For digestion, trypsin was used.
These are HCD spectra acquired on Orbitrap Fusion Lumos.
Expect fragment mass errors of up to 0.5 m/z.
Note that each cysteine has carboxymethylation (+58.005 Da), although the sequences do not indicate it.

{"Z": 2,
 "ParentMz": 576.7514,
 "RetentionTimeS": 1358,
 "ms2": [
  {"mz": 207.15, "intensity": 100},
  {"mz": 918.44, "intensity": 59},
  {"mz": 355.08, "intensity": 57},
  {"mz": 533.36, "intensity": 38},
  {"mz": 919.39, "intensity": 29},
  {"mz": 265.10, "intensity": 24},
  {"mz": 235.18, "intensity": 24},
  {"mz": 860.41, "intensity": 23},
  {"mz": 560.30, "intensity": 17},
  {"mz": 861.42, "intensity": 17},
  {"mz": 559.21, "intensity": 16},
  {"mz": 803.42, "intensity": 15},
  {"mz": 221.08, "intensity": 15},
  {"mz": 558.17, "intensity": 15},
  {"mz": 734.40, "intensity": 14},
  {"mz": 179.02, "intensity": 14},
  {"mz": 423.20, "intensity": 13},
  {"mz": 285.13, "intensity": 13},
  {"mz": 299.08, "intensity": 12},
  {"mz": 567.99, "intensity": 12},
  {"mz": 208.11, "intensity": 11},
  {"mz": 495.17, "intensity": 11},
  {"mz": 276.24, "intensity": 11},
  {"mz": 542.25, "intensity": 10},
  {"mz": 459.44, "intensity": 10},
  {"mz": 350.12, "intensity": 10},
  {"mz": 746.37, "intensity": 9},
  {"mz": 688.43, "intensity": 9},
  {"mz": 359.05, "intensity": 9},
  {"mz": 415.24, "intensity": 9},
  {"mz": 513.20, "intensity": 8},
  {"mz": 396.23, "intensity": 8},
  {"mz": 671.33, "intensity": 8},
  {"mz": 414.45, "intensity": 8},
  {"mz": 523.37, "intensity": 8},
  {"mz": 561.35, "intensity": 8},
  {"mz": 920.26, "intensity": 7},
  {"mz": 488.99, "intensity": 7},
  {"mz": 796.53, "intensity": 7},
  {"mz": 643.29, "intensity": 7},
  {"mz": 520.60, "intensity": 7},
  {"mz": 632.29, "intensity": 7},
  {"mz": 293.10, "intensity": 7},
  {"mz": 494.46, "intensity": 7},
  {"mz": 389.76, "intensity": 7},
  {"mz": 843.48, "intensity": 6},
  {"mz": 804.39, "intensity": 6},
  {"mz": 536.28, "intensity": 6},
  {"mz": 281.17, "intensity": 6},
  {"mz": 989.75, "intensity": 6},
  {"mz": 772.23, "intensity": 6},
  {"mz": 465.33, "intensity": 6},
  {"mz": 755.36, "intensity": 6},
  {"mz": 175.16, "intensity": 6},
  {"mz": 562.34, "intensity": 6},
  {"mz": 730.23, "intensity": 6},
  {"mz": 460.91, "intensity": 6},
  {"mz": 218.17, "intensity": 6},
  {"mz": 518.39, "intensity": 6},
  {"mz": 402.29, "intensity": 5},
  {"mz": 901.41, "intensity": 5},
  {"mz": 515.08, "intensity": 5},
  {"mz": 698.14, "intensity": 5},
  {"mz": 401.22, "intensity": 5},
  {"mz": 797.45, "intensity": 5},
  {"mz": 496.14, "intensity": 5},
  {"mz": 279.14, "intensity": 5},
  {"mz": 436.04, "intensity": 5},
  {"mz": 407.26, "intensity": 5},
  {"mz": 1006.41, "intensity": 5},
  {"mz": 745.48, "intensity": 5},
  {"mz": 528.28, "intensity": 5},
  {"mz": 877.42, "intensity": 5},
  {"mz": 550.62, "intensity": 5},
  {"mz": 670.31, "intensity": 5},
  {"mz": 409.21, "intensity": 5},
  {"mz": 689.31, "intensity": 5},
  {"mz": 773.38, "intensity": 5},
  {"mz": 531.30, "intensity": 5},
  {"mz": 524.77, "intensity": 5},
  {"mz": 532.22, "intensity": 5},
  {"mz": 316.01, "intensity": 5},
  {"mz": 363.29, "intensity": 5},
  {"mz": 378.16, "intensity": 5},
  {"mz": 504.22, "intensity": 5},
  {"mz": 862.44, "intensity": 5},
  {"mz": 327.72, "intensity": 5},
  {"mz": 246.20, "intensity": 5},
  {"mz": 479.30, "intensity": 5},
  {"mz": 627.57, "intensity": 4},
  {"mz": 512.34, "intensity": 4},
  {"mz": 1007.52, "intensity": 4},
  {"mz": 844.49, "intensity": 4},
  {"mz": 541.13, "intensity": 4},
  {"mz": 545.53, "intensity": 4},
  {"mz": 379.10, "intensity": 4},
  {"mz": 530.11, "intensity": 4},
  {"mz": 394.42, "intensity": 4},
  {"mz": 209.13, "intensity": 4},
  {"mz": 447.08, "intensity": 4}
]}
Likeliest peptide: SFDDQHFEK
Match confidence: very high, 99%
Lower-ranked matches: -
Cleavages seen: 8 of 8; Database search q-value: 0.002; Organism: Mus musculus; Peptide ends: one end was not made by the enzyme; Order taken from the database: none
Marked peaks: 276.24 = y(2); 423.20 = y(3); 560.30 = y(4); 688.43 = y(5); 803.42 = y(6); 918.44 = y(7); 533.36 = y(8)^2; 235.18 = b(2); 350.12 = b(3); 465.33 = b(4); 730.23 = b(6); 877.42 = b(7); 1006.41 = b(8); 671.33 = y(5)-17; 901.41 = y(7)-17; 860.41 = b(7)-17; 207.15 = a(2); 567.99 = precursor-18^2; 561.35 = y(4)+i; 689.31 = y(5)+i; 804.39 = y(6)+i; 861.42 = b(7)-17+i; 919.39 = y(7)+i